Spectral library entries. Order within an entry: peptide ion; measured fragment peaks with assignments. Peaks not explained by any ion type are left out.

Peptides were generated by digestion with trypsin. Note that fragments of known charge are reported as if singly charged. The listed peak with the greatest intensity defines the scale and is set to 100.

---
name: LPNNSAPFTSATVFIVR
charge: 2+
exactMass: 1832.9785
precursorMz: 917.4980
mass_to_charge: [175.120, 183.149, 211.144, 212.103, 326.146, 413.176, 439.235, 484.214, 526.266, 569.303, 579.289, 580.274, 597.297, 892.526, 993.575, 1140.658, 1219.676, 1237.694, 1308.735, 1395.762, 1509.805, 1623.845, 1720.895]
abundance: [5, 5, 4, 7, 8, 5, 3, 6, 3, 4, 6, 4, 5, 5, 8, 3, 3, 100, 10, 8, 4, 8, 6]
ion: ["y1", "a2", "b2", "int(PN)", "int(PNN)", "int(PNNS)", "b4", "int(PNNSA)", "b5", "a6", "b6-H2O", "b6-NH3", "b6", "y8", "y9", "y10", "y11-H2O", "y11", "y12", "y13", "y14", "y15", "y16"]
Posterior probability: 0.99

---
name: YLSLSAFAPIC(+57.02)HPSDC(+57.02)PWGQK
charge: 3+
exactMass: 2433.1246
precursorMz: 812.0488
mass_to_charge: [120.081, 129.102, 136.076, 147.113, 159.092, 249.159, 277.154, 332.195, 346.176, 364.186, 775.356, 1074.466, 1581.695, 1652.733, 1799.806, 1870.830, 1957.864, 2157.990]
abundance: [59, 21, 100, 16, 15, 58, 28, 42, 25, 19, 17, 58, 87, 24, 22, 20, 40, 27]
ion: ["immonium F", "y1-H2O", "immonium Y", "y1", "immonium W", "a2", "b2", "y3", "b3-H2O", "b3", "y6", "y9", "y13", "y14", "y15", "y16", "y17", "y19"]
Posterior probability: 0.99

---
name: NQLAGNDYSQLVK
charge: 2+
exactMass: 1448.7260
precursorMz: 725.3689
mass_to_charge: [129.102, 130.086, 136.075, 147.113, 226.082, 242.149, 243.108, 339.164, 356.193, 574.354, 737.423, 1023.509, 1094.547, 1207.626]
abundance: [20, 11, 11, 22, 37, 35, 100, 12, 46, 13, 14, 54, 71, 32]
ion: ["y1-H2O", "y1-NH3", "immonium Y", "y1", "b2-NH3", "int(QL)", "b2", "b3-NH3", "b3", "y5", "y6", "y9", "y10", "y11"]
Posterior probability: 0.99